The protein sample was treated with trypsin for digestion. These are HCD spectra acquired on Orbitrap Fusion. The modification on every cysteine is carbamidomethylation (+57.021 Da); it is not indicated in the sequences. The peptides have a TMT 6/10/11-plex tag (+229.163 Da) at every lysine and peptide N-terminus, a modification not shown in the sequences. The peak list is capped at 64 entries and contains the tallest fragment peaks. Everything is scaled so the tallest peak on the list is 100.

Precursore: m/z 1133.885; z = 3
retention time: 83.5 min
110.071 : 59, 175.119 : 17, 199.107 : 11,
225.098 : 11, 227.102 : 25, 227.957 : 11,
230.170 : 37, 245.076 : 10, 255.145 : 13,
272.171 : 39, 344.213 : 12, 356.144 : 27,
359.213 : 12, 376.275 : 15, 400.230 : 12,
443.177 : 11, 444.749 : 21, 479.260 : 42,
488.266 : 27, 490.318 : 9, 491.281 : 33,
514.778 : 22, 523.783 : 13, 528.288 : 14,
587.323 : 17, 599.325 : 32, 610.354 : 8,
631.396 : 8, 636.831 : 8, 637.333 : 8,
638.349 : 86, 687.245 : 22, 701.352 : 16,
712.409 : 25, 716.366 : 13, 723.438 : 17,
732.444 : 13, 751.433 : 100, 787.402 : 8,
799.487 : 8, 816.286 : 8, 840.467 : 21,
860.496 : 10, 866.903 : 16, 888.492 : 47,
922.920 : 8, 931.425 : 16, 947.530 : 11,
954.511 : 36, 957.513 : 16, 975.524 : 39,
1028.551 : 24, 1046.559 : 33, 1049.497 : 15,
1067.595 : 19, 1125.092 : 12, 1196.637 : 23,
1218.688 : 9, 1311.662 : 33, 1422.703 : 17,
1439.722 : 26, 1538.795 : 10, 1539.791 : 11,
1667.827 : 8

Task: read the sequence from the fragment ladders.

The uncharged mass of the precursor at m/z 1133.885 (3+) is 3398.633 Da.

The y-ion series, read from the C-terminus, with a start of 19.018 (water plus a proton):
y1 175.119: +156.101 = R
y2 272.171: +97.052 = P
y3 400.230: +128.059 = Q
y4 528.288: +128.058 = Q
y5 599.325: +71.037 = A
y6 712.409: +113.084 = L/I
y7 840.467: +128.058 = Q
y8 954.511: +114.044 = N
y9 1067.595: +113.084 = L/I
y10 1196.637: +129.042 = E
y11 1311.662: +115.025 = D
y12 1439.722: +128.060 = Q
y13 1538.795: +99.073 = V
y14 1667.827: +129.032 = E
Subtract the last y ion from the whole peptide (MH+): 1731.81 = residues left unassigned

We read the b series from the N-terminus, starting from a proton (1.007):
b1 344.213: +343.206 = N with the terminal +229.16
b2 491.281: +147.068 = F
b3 638.349: +147.068 = F
b4 751.433: +113.084 = L/I
b5 888.492: +137.059 = H
b6 975.524: +87.032 = S
b7 1046.559: +71.035 = A

Joining the ladders at b 1046.559 and y 1667.827: 686.26 = residues left unassigned

These steps get as far as NFFLHSA[686.26]EVQDELNQLAQQPR, leaving the gaps open. L is written for L/I.

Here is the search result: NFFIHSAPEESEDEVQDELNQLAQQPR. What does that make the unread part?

- PEESED: calculated 686.240, observed 686.26
Peptide mass: 3398.622 Da (calculated).

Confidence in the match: firm
Peak identities:
110.071  H immonium
175.119  y_1
199.107  internal PE-CO
225.098  internal HS
227.102  internal PE
230.170  tag ion
245.076  internal ED
255.145  y_2-NH3
272.171  y_2
344.213  b_1
356.144  internal PEE
400.230  y_3
443.177  internal PEES
444.749  b_5^2+
479.260  b_6-H2O^2+
488.266  b_6^2+
491.281  b_2
514.778  b_7-H2O^2+
523.783  b_7^2+
528.288  y_4
599.325  y_5
610.354  a_3
636.831  b_9^2+
637.333  b_9^2+ isotope
638.349  b_3
687.245  internal PEESED
701.352  b_10^2+
712.409  y_6
723.438  a_4
751.433  b_4
840.467  y_7
860.496  a_5
866.903  b_13^2+
888.492  b_5
931.425  b_14^2+
947.530  a_6
954.511  y_8
957.513  b_6-H2O
975.524  b_6
1028.551  b_7-H2O
1046.559  b_7
1067.595  y_9
1196.637  y_10
1311.662  y_11
1422.703  y_12-NH3
1439.722  y_12
1538.795  y_13
1539.791  y_13 isotope
1667.827  y_14